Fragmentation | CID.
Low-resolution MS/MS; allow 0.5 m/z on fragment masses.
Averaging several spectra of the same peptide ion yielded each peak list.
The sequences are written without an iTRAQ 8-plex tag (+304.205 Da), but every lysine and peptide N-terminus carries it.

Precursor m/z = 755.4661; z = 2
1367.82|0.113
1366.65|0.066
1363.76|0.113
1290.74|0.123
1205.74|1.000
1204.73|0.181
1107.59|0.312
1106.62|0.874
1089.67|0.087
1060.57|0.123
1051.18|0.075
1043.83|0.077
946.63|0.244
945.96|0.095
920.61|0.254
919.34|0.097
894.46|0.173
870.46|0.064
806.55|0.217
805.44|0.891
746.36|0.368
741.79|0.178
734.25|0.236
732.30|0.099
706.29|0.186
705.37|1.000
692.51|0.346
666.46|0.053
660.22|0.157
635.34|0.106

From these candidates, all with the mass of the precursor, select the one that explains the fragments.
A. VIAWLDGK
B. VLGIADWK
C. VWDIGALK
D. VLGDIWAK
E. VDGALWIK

Selected: C, VWDIGALK. Series b and y, matched ions: 1 for A, 1 for B, 7 for C, 1 for D and 2 for E.

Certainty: confident, 99%
Annotation: 635.34 -> y3; 692.51 -> y4; 705.37 -> b3; 706.29 -> b3 isotope; 746.36 -> p-H2O 2+; 805.44 -> y5; 806.55 -> y5 isotope; 920.61 -> y6; 946.63 -> b6; 1089.67 -> y7-NH3; 1106.62 -> y7; 1107.59 -> y7 isotope